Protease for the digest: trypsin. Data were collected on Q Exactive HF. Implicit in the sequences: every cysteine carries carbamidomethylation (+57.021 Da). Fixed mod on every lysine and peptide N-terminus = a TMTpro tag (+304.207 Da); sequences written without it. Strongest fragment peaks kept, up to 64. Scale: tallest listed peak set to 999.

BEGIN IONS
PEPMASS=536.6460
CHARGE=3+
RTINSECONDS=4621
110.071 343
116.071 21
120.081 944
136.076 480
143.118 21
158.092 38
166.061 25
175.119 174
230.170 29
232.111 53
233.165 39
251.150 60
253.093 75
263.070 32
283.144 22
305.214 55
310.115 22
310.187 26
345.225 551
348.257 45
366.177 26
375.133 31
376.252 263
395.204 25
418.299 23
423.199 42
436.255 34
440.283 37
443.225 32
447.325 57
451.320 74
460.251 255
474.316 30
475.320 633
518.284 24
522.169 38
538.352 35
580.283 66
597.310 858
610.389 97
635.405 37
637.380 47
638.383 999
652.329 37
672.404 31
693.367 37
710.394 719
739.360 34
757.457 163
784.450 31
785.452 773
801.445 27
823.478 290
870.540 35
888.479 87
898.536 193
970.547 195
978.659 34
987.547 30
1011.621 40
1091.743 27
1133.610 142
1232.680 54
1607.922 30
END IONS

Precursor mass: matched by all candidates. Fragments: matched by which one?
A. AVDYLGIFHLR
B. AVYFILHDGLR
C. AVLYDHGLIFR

It's B: AVYFILHDGLR.

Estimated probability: 99%
What each peak is: 175.119 y1, 345.225 y3, 460.251 y4, 597.310 y5, 710.394 y6, 823.478 y7, 970.547 y8, 1133.610 y9, 1232.680 y10, 376.252 b1, 475.320 b2, 638.383 b3, 785.452 b4, 898.536 b5, 1011.621 b6, 158.092 y1-NH3, 443.225 y4-NH3, 580.283 y5-NH3, 693.367 y6-NH3, 348.257 a1, 447.325 a2, 610.389 a3, 757.457 a4, 870.540 a5, 1607.922 parent, 251.150 int LH, 253.093 int HD, 310.115 int HDG, 366.177 int LHD, 423.199 int LHDG, 110.071 imm H, 120.081 imm F, 136.076 imm Y, 305.214 tag ion